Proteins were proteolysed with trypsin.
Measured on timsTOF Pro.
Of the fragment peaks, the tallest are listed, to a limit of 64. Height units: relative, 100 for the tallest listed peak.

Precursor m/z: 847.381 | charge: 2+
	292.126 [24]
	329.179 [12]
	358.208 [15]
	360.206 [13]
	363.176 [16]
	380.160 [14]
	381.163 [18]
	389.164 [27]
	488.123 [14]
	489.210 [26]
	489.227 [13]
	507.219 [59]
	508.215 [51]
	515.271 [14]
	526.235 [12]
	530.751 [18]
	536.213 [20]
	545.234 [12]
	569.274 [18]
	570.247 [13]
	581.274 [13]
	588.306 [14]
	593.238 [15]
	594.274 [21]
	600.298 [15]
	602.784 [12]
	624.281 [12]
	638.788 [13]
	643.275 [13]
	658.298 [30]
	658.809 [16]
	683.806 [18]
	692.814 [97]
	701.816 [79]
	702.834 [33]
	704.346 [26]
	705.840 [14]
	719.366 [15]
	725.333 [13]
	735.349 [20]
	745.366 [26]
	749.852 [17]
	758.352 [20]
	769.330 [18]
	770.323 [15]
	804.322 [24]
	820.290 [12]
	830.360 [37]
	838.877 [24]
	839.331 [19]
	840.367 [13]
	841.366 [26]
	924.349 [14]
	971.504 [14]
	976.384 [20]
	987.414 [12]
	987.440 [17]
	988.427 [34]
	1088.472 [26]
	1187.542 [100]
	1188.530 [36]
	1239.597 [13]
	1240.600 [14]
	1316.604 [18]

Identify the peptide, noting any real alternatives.
TDTAMHFGNLVQSIC[+57.0215]
How sure: 99%

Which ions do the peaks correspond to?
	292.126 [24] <y2>
	329.179 [12] <internal QSI>
	358.208 [15] <unknown>
	360.206 [13] <unknown>
	363.176 [16] <unknown>
	380.160 [14] <unknown>
	381.163 [18] <unknown>
	389.164 [27] <b4>
	488.123 [14] <unknown>
	489.210 [26] <y4-H2O>
	489.227 [13] <unknown>
	507.219 [59] <y4>
	508.215 [51] <unknown>
	515.271 [14] <unknown>
	526.235 [12] <unknown>
	530.751 [18] <unknown>
	536.213 [20] <unknown>
	545.234 [12] <unknown>
	569.274 [18] <unknown>
	570.247 [13] <unknown>
	581.274 [13] <unknown>
	588.306 [14] <unknown>
	593.238 [15] <unknown>
	594.274 [21] <b11²⁺>
	600.298 [15] <unknown>
	602.784 [12] <unknown>
	624.281 [12] <unknown>
	638.788 [13] <unknown>
	643.275 [13] <unknown>
	658.298 [30] <b12²⁺>
	658.809 [16] <unknown>
	683.806 [18] <unknown>
	692.814 [97] <b13-H2O²⁺>
	701.816 [79] <b13²⁺>
	702.834 [33] <unknown>
	704.346 [26] <unknown>
	705.840 [14] <unknown>
	719.366 [15] <y6>
	725.333 [13] <unknown>
	735.349 [20] <unknown>
	745.366 [26] <unknown>
	749.852 [17] <b14-NH3²⁺>
	758.352 [20] <b14²⁺>
	769.330 [18] <unknown>
	770.323 [15] <unknown>
	804.322 [24] <b7>
	820.290 [12] <unknown>
	830.360 [37] <unknown>
	838.877 [24] <precursor-NH3²⁺>
	839.331 [19] <unknown>
	840.367 [13] <unknown>
	841.366 [26] <unknown>
	924.349 [14] <unknown>
	971.504 [14] <unknown>
	976.384 [20] <unknown>
	987.414 [12] <unknown>
	987.440 [17] <unknown>
	988.427 [34] <unknown>
	1088.472 [26] <b10>
	1187.542 [100] <b11>
	1188.530 [36] <unknown>
	1239.597 [13] <unknown>
	1240.600 [14] <unknown>
	1316.604 [18] <unknown>

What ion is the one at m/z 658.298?
m/z 658.298 represents b12²⁺, namely the first 12 residues (TDTAMHFGNLVQ), charge 2+.